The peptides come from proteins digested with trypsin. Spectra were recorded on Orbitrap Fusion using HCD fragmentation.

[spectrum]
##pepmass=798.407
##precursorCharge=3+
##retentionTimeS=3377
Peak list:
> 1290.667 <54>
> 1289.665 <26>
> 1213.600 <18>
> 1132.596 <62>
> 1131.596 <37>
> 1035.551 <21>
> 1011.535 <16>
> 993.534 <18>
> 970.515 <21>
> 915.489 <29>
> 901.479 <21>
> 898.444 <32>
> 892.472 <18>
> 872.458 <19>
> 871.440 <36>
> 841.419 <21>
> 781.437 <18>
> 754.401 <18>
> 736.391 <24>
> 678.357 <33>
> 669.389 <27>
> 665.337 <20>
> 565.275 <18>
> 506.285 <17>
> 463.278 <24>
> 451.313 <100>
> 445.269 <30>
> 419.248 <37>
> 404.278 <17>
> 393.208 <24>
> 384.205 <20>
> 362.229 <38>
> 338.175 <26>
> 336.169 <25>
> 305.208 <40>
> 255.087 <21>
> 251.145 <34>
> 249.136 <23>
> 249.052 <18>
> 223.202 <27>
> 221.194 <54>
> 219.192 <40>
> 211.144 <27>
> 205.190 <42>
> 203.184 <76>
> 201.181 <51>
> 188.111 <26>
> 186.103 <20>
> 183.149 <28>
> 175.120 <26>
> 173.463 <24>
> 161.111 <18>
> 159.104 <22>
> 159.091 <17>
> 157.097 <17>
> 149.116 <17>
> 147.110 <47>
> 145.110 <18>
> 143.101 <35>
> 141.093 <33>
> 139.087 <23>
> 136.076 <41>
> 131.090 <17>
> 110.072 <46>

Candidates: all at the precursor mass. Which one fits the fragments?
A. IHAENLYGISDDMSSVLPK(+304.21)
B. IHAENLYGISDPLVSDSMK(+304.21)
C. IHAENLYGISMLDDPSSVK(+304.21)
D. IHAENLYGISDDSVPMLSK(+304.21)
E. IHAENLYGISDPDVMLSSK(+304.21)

IHAENLYGISDPLVSDSMK(+304.21), labeled B.

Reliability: 99%
Ion assignments:
- 110.072: immonium H
- 136.076: immonium Y
- 251.145: b2
- 384.205: y4-17^2
- 451.313: y1
- 565.275: b5
- 669.389: y3
- 678.357: b6
- 841.419: b7
- 871.440: y5
- 898.444: b8
- 970.515: y6
- 993.534: b9-18
- 1011.535: b9
- 1213.600: b11